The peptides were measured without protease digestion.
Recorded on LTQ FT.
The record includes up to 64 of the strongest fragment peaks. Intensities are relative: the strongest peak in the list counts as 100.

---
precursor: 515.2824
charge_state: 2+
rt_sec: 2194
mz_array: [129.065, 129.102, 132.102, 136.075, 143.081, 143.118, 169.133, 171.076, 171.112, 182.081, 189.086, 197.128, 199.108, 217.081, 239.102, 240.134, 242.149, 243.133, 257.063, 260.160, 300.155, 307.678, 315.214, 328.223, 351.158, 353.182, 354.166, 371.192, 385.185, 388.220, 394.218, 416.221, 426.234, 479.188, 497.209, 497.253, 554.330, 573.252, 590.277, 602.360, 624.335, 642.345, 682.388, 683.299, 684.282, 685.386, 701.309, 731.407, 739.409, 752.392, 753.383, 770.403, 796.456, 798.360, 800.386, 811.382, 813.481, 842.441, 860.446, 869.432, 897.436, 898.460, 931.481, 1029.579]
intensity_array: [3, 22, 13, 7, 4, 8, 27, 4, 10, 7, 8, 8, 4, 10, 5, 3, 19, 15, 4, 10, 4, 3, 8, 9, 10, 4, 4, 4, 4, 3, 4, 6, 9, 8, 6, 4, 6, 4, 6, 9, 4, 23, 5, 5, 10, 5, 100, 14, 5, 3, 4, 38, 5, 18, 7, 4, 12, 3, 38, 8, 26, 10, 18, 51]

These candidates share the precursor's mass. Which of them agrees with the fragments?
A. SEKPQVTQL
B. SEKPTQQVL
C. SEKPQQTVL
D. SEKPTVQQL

The peptide is SEKPTVQQL (D).

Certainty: 0.99
Fragment assignments:
  132.10 y1
  260.16 y2
  388.22 y3
  685.39 y6
  813.48 y7
  217.08 b2
  642.35 b6
  770.40 b7
  898.46 b8
  242.15 y2-H2O
  243.13 y2-NH3
  371.19 y3-NH3
  796.46 y7-NH3
  624.34 b6-H2O
  752.39 b7-H2O
  753.38 b7-NH3
  189.09 a2
  426.23 internal PTVQ
Likely also present: VAEENTRVL/2 at m/z 515.78, with b2 171.11, b3 300.16, y5 602.36, y6 731.41, b7 800.39, y7 860.45, y8 931.48